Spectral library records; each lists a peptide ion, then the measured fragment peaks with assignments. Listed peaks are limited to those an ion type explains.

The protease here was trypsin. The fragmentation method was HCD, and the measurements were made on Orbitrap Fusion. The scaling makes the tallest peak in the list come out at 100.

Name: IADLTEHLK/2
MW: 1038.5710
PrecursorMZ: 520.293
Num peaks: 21
129.1023 78 y1-H2O
130.0863 23 y1-NH3
147.1129 39 y1
157.1335 77 a2
185.1282 49 b2
201.1233 25 DL-CO internal
229.1186 8 DL internal
251.1498 12 HL internal
260.1965 18 y2
300.1552 45 b3
368.1567 12 TEH internal
397.2549 19 y3
428.2317 13 y7++
463.7505 24 y8++
481.2380 11 LTEH internal
526.2985 13 y4
627.3452 49 y5
740.4293 34 y6
837.4451 9 y7-H2O
855.4557 94 y7
926.4921 100 y8
Match probability: 0.99

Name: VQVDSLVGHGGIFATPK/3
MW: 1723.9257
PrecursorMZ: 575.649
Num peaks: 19
120.0809 75 imm F
129.1023 57 y1-H2O
130.0862 19 y1-NH3
147.1126 44 y1
200.1395 20 a2
211.1074 35 b2-NH3
226.1543 22 y2-H2O
228.1342 100 b2
244.1658 83 y2
284.1241 18 VDS-H2O internal
302.1345 19 VDS internal
327.2029 17 b3
430.1914 17 QVDS internal
464.2547 18 y9++
699.8719 38 y14++
749.4078 68 y15++
790.4417 36 y8
804.9219 29 y16-NH3++
984.5226 39 y10
Match probability: 0.99

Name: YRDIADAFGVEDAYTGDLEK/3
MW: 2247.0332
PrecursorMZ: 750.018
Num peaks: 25
120.0809 82 imm F
129.1025 40 y1-H2O
130.0861 12 y1-NH3
136.0757 57 imm Y
147.1127 29 y1
187.0717 10 AD internal
235.1074 14 AY internal
276.1336 11 AFG internal
401.1646 10 GVED internal
561.2863 46 y5
662.3356 68 y6
734.3455 30 b6
805.3815 72 b7
825.3934 55 y7
896.4300 26 y8
924.4583 13 a8
952.4503 31 b8
991.4611 10 b9-H2O
1009.4716 100 b9
1011.4685 57 y9
1080.5450 12 a10
1108.5380 25 b10
1109.5441 31 b10 M+1
1122.5009 16 y10-H2O
1140.5111 54 y10
Match probability: 0.99

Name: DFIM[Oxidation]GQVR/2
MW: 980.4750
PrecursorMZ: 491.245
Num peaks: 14
120.0808 49 imm F
175.1190 32 y1
235.1075 100 a2
245.0927 6 b2-H2O
261.1260 8 IM[Oxidation] internal
263.1024 36 b2
274.1868 12 y2
360.1967 14 y6++
376.1875 10 b3
459.2674 64 y4
542.3040 36 y5-CH4SO
606.3020 47 y5
655.3881 35 y6-CH4SO
719.3853 26 y6
Match probability: 0.99

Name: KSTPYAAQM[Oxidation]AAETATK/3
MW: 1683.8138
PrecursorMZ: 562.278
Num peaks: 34
129.1023 46 y1-H2O
130.0860 10 y1-NH3
136.0757 21 imm Y
143.0815 12 AA internal
147.1128 20 y1
155.0816 16 TA-H2O internal
173.0920 54 TA internal
200.1028 16 AQ internal
201.0869 61 AE internal
233.1289 13 PY-CO internal
248.1605 19 y2
261.1236 16 PY internal
272.1241 16 AAE internal
302.1713 64 y3-NH3
317.1817 14 b3
319.1974 17 y3
332.1597 16 PYA internal
360.1903 19 b7++
403.1986 10 PYAA internal
414.2356 15 b4
420.2452 32 y4
424.2204 13 b8++
474.7275 29 y9-H2O++
497.7366 19 b9++
549.2875 33 y5
577.2939 28 b5
620.3248 69 y6
648.3333 62 b6
691.3618 100 y7
719.3709 37 b7
774.3979 21 y8-CH4SO
838.3967 40 y8
847.4299 35 b8
949.4303 14 y9-NH3
Match probability: 0.99